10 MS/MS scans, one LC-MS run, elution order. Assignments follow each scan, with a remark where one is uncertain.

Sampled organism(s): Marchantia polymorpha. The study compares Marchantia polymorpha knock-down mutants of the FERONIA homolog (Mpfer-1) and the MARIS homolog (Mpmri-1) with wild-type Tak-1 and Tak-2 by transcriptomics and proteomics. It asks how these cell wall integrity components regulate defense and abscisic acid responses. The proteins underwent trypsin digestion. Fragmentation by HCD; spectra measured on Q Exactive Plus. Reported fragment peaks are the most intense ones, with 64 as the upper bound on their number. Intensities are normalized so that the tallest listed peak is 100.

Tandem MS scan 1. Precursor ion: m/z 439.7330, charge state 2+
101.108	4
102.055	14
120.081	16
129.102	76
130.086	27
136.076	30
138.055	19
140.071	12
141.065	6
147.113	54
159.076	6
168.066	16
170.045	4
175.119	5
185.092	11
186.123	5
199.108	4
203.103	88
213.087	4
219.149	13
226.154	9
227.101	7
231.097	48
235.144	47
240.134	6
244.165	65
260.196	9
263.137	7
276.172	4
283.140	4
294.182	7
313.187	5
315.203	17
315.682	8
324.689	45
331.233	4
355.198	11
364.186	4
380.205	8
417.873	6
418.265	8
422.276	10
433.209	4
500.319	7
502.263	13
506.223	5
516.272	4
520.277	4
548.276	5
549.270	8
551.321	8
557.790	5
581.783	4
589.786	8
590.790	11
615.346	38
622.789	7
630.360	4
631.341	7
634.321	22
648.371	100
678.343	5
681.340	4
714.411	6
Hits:
  TEPEKFK	high, 90%
PTMs: none
Theoretical neutral mass: 877.4545 Da
Precursor mass error: -3.5 ppm
Matched intensity: 55%
Backbone bonds with an ion: 5 of 6
Peaks accounted for: imm. K 101.108, imm. E 102.055, imm. F 120.081, y1-H2O 129.102, y1-NH3 130.086, y1 147.113, EP-CO internal 199.108, a2 203.103, b2-H2O 213.087, EP internal 227.101, b2 231.097, y2-H2O 276.172, y2 294.182, y5-H2O 2+ 315.682, y5 2+ 324.689, PEK internal 355.198, y6-H2O 2+ 380.205, y3 422.276, PEKF internal 502.263, y4 551.321, y5-H2O 630.360, y5-NH3 631.341, y5 648.371

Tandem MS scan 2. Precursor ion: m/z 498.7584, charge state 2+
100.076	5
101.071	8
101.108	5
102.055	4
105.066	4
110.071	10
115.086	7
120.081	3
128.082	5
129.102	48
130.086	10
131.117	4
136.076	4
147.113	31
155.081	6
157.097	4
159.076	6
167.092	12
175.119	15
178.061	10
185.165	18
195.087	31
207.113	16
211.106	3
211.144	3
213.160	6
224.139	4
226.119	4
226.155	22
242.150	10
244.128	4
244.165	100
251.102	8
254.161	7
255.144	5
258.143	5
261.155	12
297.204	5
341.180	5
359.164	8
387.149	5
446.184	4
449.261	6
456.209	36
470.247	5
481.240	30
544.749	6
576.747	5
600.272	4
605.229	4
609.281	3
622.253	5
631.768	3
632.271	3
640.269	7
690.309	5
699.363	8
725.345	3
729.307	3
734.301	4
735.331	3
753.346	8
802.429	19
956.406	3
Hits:
  GHGESTALPK	high, 85%
PTMs: none
Theoretical neutral mass: 995.5036 Da
Precursor mass error: -1.4 ppm
Matched intensity: 48%
Backbone bonds with an ion: 5 of 9
Peaks accounted for: imm. K 101.108, imm. E 102.055, imm. H 110.071, y1-H2O 129.102, y1-NH3 130.086, y1 147.113, a2 167.092, b2 195.087, y2-H2O 226.155, y2 244.165, y9 2+ 470.247, b7-H2O 622.253, b7 640.269, b8 753.346, y8 802.429

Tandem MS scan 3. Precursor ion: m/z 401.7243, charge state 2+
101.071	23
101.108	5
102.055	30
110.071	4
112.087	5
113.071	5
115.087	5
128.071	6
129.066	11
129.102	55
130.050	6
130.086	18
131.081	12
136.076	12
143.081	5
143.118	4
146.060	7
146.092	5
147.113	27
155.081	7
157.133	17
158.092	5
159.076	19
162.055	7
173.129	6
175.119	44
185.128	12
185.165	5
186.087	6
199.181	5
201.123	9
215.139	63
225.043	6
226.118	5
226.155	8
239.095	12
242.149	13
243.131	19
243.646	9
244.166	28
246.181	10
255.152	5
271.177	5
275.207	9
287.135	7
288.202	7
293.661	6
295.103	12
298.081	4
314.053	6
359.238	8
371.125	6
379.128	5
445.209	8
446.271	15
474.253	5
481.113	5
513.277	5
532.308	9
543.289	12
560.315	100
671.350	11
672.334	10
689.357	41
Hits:
  LENSALR	very high, 98%
PTMs: none
Theoretical neutral mass: 801.4345 Da
Precursor mass error: -0.5 ppm
Matched intensity: 44%
Backbone bonds with an ion: 6 of 6
Peaks accounted for: imm. E 102.055, imm. R-NH3 112.087, y1-NH3 158.092, y1 175.119, a2 215.139, b2 243.131, y2-NH3 271.177, y2 288.202, y3 359.238, y4 446.271, y5-NH3 543.289, y5 560.315, y6-H2O 671.350, y6-NH3 672.334, y6 689.357

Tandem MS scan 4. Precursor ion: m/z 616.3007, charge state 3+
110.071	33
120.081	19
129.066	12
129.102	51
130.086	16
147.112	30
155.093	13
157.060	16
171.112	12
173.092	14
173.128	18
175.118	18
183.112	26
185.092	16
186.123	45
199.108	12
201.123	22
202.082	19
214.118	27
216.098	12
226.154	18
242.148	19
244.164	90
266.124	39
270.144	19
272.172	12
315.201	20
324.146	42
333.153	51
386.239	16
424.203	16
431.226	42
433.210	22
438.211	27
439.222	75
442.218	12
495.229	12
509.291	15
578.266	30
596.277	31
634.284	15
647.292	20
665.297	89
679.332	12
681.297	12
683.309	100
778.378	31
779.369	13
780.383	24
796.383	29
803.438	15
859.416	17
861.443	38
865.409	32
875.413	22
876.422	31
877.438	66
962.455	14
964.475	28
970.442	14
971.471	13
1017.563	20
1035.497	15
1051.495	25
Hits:
  AGQWM[+15.9949]KVFSLFEEMK	low, 55%
Peaks accounted for: imm. F 120.081, b2 129.066, y1-H2O 129.102, y1-NH3 130.086, y1 147.112, y5-H2O 2+ 333.153, y7-H2O 2+ 433.210, y7 2+ 442.218, y5-H2O 665.297, y5 683.309, y6-H2O 778.378, y6-NH3 779.369, y6 796.383, y7-H2O 865.409, b8 964.475, b9 1051.495

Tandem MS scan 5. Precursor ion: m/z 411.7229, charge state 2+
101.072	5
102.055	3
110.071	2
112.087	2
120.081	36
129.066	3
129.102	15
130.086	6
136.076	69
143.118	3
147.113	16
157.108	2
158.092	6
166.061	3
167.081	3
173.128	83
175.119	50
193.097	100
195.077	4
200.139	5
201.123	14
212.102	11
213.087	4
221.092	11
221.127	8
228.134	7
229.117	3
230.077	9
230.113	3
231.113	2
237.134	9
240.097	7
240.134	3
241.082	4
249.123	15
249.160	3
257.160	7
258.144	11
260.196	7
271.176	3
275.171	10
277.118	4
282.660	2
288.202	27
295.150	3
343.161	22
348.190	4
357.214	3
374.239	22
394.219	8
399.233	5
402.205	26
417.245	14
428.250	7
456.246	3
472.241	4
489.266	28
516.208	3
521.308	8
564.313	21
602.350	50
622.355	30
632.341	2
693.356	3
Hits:
  GYIDNIK	high, 90%
PTMs: none
Theoretical neutral mass: 821.4283 Da
Precursor mass error: +3.6 ppm
Matched intensity: 41%
Backbone bonds with an ion: 5 of 6
Peaks accounted for: y1-H2O 129.102, y1-NH3 130.086, imm. Y 136.076, y1 147.113, a2 193.097, b2 221.092, y2 260.196, IDN internal 343.161, y3-NH3 357.214, y3 374.239, IDNI internal 456.246, y4-NH3 472.241, y4 489.266, y5 602.350

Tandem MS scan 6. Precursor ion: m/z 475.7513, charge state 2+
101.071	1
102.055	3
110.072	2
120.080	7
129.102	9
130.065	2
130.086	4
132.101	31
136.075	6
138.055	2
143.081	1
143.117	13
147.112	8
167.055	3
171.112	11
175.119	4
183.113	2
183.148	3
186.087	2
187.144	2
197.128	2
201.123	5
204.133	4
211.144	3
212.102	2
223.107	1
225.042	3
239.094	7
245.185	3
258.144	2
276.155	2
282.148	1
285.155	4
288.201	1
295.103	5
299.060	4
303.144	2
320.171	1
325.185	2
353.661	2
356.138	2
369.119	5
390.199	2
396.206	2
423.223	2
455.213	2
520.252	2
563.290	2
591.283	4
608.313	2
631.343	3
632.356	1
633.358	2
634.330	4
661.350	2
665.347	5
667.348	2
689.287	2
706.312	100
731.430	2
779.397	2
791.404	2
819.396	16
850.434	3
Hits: none found

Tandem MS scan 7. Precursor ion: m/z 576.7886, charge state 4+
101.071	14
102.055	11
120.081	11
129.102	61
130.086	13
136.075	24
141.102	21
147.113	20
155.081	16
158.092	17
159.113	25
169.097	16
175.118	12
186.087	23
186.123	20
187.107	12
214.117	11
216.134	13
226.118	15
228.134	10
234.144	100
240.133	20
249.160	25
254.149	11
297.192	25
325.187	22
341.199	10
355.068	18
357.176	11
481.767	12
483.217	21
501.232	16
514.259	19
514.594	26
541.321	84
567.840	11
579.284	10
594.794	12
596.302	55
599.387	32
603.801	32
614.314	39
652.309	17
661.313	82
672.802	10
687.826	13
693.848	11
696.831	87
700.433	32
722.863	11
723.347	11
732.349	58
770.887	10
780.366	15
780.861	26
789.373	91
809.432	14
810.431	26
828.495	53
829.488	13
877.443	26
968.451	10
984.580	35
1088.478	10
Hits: none found
Part of the spectrum fits: APGVQTPLITR, 2+, precursor 576.84. Ions: b2 169.097, y1 175.118, b3 226.118, b4 325.187, y5 599.387, y6 700.433, y7 828.495, y9 984.580

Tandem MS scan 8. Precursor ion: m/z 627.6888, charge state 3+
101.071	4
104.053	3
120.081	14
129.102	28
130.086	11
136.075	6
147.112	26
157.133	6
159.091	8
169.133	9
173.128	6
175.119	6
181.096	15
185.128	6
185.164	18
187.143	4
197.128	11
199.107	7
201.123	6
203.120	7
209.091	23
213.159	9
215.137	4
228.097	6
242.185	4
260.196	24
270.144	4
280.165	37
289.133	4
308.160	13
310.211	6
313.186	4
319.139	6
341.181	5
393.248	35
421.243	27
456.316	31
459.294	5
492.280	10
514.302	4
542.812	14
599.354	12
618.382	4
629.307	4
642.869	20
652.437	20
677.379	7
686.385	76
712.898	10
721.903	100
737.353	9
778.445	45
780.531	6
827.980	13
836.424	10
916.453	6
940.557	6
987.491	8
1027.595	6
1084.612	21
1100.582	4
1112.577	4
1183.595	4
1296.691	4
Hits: unidentified

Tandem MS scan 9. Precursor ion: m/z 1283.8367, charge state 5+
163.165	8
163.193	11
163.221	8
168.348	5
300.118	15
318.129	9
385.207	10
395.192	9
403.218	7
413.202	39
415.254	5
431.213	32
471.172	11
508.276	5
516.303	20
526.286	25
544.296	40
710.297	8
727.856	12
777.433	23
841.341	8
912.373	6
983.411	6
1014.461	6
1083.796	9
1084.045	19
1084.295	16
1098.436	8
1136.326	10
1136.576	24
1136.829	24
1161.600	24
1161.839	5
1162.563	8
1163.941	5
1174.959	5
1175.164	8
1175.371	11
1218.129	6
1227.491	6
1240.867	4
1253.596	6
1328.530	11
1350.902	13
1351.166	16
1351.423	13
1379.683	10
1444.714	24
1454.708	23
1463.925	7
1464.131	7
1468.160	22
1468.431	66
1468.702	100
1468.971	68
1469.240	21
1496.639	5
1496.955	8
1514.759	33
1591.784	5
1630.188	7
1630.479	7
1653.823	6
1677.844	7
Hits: none found

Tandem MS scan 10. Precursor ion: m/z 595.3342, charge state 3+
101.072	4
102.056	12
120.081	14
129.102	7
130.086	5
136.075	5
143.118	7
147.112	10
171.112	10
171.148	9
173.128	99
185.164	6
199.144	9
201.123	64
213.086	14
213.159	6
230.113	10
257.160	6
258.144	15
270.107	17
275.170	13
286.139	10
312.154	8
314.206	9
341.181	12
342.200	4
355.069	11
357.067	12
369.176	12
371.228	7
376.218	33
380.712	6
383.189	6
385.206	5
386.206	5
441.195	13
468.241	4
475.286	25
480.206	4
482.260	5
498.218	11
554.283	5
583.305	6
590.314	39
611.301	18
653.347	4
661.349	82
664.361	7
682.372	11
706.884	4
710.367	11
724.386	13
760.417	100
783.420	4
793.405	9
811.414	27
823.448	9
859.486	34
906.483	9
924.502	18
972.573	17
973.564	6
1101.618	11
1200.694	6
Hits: no peptide assigned